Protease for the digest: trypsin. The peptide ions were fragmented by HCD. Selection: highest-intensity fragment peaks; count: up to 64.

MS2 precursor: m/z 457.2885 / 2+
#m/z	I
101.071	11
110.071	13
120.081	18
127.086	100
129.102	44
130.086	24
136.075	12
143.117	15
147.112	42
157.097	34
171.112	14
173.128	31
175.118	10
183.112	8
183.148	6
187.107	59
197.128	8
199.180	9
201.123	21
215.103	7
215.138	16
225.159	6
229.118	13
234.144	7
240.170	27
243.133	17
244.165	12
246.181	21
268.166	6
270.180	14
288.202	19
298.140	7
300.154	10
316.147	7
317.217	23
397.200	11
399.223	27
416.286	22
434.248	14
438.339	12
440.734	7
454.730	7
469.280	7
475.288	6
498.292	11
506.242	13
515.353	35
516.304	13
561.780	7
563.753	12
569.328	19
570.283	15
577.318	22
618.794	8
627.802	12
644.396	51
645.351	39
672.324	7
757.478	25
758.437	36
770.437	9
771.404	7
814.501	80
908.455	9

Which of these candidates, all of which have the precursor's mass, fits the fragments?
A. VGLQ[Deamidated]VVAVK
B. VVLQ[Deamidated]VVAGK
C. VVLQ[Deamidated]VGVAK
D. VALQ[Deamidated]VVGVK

Candidate A, VGLQ[Deamidated]VVAVK.

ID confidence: 99%
Fragment ions: a2 = 129.10, y1-NH3 = 130.09, y1 = 147.11, b2 = 157.10, y2 = 246.18, b3 = 270.18, int GLQ[Deamidated] = 300.15, y3 = 317.22, b4 = 399.22, y4 = 416.29, b5 = 498.29, y5 = 515.35, y6 = 644.40, y7 = 757.48, y8 = 814.50